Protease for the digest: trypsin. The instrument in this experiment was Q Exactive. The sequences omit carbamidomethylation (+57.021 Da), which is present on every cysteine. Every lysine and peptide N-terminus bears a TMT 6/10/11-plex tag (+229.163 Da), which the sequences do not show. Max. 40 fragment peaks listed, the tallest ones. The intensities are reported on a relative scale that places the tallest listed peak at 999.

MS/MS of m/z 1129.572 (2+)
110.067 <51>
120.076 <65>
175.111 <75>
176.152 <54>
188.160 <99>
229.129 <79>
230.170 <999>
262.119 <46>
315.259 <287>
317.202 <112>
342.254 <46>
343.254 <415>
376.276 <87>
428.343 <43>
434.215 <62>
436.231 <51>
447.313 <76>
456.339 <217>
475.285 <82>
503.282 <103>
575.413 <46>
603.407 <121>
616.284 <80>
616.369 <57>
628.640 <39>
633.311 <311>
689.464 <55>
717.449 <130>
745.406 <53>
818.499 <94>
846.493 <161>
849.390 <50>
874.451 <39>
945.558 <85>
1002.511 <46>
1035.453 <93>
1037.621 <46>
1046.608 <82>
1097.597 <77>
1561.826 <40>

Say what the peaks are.
intact tag 230.170, b1 343.254, y5-CH4SO 633.311, a1 315.259, b2 456.339, b5 846.493, b4 717.449, b3 603.407, a5 818.499, y9-CH4SO 1035.453, b6 945.558, b7 1046.608, y3 436.231, y7-CH4SO 849.390, a3 575.413, a2 428.343, b12 1561.826

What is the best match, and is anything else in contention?
ILFNEVTIGETDNM[Oxidation]FNR 0.99